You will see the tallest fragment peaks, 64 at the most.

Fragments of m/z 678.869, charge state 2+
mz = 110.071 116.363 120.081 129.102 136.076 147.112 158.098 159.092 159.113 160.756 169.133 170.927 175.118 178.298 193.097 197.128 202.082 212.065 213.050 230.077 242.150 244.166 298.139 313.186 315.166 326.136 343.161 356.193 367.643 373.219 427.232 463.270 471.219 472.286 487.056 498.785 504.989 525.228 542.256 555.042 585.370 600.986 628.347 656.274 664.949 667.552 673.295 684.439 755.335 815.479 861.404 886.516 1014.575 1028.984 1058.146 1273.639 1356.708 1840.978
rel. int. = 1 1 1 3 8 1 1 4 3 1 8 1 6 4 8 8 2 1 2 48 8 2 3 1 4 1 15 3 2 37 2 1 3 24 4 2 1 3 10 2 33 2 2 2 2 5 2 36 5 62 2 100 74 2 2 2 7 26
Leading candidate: DNIQAMVIVPTR (99%)
Modified residues: none
Chemical formula: C58H101N17O18S
Calculated monoisotopic mass: 1355.7231 Da
Source protein: Probable ATP-dependent RNA helicase DDX6 (DDX6, P26196)
Taxon: Homo sapiens
Observed mass: 1355.723 Da
Order not shown by the fragments: D1-N2, P10-T11
Peak assignments: 169.133 is internal VP-CO, 175.118 is y1, 197.128 is internal VP, 202.082 is a2, 212.065 is b2-H2O, 213.050 is b2-NH3, 230.077 is b2, 242.150 is internal IQ, 313.186 is internal IQA, 315.166 is a3, 326.136 is b3-NH3, 343.161 is b3, 356.193 is y3-NH3, 373.219 is y3, 427.232 is internal NIQA, 471.219 is b4, 472.286 is y4, 498.785 is y9-H2O++, 525.228 is b5-NH3, 542.256 is b5, 585.370 is y5, 656.274 is b6-NH3, 673.295 is b6, 684.439 is y6, 755.335 is b7-NH3, 815.479 is y7, 886.516 is y8, 1014.575 is y9

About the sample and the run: The analysed material came from Homo sapiens. Sample conditions: strain: Jurkat T cells with Raji B cells; material: cell lysate; extract: Strep-Tactin affinity purification of PD-1 complexes. The proteins underwent trypsin digestion. Instrument | Orbitrap Fusion Lumos. The software merged each recognised isotope cluster into one peak at charge 1.